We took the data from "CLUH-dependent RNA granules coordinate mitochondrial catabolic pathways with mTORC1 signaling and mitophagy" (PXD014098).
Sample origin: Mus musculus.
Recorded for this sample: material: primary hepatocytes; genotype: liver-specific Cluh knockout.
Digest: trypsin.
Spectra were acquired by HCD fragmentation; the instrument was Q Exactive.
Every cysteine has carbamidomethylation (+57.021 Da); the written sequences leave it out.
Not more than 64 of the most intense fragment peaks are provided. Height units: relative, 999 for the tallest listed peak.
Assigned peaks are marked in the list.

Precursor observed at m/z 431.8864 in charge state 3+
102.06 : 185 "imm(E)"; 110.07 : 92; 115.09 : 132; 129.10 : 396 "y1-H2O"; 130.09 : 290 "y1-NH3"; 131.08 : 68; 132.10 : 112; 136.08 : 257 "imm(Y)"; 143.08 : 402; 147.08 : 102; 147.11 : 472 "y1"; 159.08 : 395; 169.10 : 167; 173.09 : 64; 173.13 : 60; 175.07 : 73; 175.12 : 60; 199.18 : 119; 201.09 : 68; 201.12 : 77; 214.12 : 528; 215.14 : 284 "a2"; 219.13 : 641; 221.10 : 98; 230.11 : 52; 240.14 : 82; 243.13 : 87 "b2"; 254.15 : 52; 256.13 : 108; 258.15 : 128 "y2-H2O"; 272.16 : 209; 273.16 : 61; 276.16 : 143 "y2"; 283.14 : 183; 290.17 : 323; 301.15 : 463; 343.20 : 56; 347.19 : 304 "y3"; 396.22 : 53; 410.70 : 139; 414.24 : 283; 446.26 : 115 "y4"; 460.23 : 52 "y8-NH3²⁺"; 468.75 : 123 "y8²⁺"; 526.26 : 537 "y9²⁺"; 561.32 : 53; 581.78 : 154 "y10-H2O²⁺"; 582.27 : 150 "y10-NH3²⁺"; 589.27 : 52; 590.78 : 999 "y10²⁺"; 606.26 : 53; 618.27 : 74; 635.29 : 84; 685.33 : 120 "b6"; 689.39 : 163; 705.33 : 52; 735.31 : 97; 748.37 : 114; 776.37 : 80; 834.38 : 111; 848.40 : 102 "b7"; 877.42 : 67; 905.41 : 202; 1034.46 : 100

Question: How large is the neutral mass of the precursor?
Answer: Using (m/z − 1.00728) × 3, the mass is 1292.637 Da.

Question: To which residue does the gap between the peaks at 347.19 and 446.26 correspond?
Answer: The residue matching the gap of 99.07 is valine (V), residue mass 99.07.

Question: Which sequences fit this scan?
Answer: LEN(deam)RGNYVAEK, highly likely, 90% / LENRGN(deam)YVAEK, less likely, 10%

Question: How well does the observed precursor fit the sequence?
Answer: The computed m/z is 431.8860; the error is therefore +1.0 ppm.